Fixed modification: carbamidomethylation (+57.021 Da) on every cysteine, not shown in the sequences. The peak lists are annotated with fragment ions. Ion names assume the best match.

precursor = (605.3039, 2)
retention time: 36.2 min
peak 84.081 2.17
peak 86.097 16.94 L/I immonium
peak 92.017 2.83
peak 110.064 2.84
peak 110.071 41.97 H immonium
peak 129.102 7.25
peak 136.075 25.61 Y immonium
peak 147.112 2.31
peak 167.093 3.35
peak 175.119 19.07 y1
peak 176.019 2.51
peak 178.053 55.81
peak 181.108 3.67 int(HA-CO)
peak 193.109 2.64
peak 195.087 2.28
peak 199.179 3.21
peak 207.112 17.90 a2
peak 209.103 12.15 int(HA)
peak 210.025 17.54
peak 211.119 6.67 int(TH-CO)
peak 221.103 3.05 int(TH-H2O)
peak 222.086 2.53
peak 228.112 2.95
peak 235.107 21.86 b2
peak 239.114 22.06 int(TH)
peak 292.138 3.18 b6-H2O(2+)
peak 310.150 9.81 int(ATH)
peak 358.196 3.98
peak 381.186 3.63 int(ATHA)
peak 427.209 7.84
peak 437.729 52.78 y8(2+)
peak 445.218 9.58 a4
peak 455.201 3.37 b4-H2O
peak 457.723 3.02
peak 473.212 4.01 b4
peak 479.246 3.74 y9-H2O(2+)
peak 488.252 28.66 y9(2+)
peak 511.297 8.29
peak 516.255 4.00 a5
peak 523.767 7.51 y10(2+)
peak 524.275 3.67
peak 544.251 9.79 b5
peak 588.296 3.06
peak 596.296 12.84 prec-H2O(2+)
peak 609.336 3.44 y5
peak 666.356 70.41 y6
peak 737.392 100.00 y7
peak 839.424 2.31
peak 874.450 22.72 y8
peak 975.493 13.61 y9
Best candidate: YATHAGSYLAR
Chance of being right: 99%
Alternative assignments: nothing close
PTMs: none | Molecular formula: C54H80N16O16 | Intensity explained: 80% | Bonds covered: 7 of 10 | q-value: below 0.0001 | Protein match: 5-methyltetrahydropteroyltriglutamate-homocysteine S-methyltransferase (RAM_26780, A0A9R0P042) | Taxon: Amycolatopsis mediterranei | Measured neutral mass: 1208.593 Da

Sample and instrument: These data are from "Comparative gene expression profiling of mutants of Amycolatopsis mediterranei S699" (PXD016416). Material from Amycolatopsis mediterranei S699 was analysed. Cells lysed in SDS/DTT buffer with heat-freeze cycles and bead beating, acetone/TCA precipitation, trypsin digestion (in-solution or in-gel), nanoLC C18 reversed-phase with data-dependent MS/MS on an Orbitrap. Experimental condition: material: cells. Digestion was done with trypsin. The data come from Q Exactive.